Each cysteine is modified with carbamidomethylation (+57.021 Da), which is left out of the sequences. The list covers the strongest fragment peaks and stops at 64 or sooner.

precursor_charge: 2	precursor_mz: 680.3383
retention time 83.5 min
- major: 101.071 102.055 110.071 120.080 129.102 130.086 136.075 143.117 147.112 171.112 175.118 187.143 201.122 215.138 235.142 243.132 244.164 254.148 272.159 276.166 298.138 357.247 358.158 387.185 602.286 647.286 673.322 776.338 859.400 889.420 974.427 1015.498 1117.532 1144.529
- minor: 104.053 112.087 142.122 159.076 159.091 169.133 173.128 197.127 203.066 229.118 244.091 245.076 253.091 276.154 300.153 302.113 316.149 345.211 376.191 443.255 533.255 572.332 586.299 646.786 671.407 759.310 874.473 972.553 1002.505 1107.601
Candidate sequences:
1. LEDLLQDAADEK | highly likely, 95%
Mods: none
Formula: C57H94N14O24
Bond coverage: 7 of 11
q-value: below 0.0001
Taxon: Sparus aurata
Stretches of unproven order: L1-E2, Q6-D7, A8-D10
Assigned peaks: immonium Q at 101.07, immonium E at 102.06, y1-H2O at 129.10, y1-NH3 at 130.09, y1 at 147.11, a2 at 215.14, b2 at 243.13, y2 at 276.15, b3 at 358.16, y5 at 533.26, y7-NH3 at 759.31, y7 at 776.34, y8 at 889.42, y9 at 1002.51, y10 at 1117.53
Probable second peptide in the scan: ITGIDWAPESNR (2+, m/z 679.84): y1 at 175.12, b3 at 272.16, y3 at 376.19, y5 at 602.29, y6 at 673.32, y7 at 859.40, y8 at 974.43, y10 at 1144.53

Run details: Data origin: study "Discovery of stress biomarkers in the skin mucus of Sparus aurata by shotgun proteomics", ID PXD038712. Source organism: Sparus aurata. The proteins had been digested by trypsin. Spectra were acquired on Q Exactive.